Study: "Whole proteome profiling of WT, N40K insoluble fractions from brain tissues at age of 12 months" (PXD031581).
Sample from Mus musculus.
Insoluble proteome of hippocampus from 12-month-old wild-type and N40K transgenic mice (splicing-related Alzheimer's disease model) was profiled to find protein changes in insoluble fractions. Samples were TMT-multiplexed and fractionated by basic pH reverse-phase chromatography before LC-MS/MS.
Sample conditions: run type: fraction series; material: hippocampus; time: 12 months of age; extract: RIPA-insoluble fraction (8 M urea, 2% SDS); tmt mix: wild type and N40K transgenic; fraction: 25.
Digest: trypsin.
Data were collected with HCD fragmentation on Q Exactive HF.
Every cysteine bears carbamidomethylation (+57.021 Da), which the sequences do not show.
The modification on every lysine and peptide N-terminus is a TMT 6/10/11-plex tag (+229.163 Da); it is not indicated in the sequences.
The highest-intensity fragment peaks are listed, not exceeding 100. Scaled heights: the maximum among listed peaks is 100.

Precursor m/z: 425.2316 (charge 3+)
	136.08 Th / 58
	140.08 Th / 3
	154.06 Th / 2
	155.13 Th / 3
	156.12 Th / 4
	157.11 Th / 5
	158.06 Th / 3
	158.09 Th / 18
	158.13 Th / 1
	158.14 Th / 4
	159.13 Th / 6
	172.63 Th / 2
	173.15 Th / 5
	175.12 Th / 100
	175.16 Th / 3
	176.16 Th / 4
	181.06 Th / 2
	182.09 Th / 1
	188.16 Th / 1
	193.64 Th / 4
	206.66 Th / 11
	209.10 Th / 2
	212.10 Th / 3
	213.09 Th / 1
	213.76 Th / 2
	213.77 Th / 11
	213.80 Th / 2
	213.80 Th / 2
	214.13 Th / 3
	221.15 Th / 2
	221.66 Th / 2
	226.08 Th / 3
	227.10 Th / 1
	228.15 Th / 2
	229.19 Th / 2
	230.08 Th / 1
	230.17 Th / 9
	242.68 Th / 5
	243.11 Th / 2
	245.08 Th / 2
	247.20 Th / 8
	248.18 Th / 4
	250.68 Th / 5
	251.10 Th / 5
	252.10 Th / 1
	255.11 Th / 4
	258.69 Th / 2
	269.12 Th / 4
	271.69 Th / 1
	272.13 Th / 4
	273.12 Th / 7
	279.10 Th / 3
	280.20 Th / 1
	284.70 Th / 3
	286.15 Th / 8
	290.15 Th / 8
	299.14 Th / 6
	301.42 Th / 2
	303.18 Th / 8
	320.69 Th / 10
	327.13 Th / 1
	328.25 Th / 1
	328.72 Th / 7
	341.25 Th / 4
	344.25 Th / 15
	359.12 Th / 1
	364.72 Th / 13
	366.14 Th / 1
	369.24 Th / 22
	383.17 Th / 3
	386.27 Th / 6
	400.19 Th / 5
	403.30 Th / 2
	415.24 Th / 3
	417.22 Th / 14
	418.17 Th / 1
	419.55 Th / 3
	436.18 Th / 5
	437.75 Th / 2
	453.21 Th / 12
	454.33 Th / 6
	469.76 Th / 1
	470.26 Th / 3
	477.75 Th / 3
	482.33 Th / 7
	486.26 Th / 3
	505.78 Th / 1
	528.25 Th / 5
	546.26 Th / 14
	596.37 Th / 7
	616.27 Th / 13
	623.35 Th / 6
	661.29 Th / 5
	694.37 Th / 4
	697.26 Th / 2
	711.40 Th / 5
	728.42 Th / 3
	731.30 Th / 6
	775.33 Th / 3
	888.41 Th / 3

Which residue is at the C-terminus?
R = arginine.

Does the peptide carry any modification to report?
The answer is no.

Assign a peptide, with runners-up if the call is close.
RINDENQR
Confidence: 0.99

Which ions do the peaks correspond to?
mz,ion
157.11,y1-H2O
158.09,y1-NH3
175.12,y1
193.64,b1++
230.17,tag ion
286.15,y2-NH3
303.18,y2
359.12,int NDE
364.72,b4++
386.27,b1
400.19,y3-NH3
417.22,y3
419.55,precursor-NH3+++
477.75,b6-NH3++
482.33,b2-NH3
486.26,b6++
528.25,y4-H2O
546.26,y4
596.37,b3-NH3
661.29,y5
711.40,b4-NH3
728.42,b4
775.33,y6
888.41,y7

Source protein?
Cilia- and flagella-associated protein 45 (Cfap45, Q9D9U9), residues 317 to 324.

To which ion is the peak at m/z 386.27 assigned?
The identity of the m/z 386.27 peak is b1: the first residue (R), charge 1+.

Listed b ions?
b1, b4 and b6.

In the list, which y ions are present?
y1, y2, y3, y4, y5, y6 and y7.